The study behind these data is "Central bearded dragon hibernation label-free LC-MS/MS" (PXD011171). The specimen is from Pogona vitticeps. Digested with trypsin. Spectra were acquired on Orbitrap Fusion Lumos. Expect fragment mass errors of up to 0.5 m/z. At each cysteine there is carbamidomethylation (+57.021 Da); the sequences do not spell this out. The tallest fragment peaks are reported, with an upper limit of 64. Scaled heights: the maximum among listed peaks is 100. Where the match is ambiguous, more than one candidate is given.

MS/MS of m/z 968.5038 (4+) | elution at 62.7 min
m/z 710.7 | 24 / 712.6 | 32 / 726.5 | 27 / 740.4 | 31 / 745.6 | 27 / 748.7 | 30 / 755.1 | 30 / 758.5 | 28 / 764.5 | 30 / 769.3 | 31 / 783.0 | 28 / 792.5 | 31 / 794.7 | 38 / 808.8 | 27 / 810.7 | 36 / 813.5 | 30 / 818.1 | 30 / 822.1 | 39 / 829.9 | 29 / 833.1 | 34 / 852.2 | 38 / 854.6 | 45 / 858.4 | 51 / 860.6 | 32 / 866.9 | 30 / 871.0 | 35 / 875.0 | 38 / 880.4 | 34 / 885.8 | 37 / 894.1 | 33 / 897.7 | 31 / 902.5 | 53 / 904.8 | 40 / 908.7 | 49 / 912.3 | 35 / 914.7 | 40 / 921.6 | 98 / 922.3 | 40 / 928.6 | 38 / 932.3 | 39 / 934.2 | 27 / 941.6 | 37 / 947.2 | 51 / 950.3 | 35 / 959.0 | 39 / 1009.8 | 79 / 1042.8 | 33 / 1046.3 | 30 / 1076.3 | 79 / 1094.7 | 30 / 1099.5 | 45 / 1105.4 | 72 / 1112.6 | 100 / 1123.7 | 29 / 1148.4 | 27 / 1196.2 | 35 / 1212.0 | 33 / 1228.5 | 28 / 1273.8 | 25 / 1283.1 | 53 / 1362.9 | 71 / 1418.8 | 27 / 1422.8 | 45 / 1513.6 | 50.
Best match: STPSSVSTVSTICPTELKAATKMAPNVPLEMELPGVK
Assignment confidence: 0.90
Mods: only the fixed ones
Elemental formula: C167H284N42O56S3
Share of listed intensity explained: 21%
Cleavages seen: 8 of 36
Species: Pogona vitticeps
Matched peaks:
902.5,y8
1009.8,b20++
1094.7,y10-H2O
1112.6,y10
1228.5,y35+++
1273.8,b25++ or y24-H2O++
1283.1,y24++
1362.9,y25++
1422.8,y13
1513.6,y28++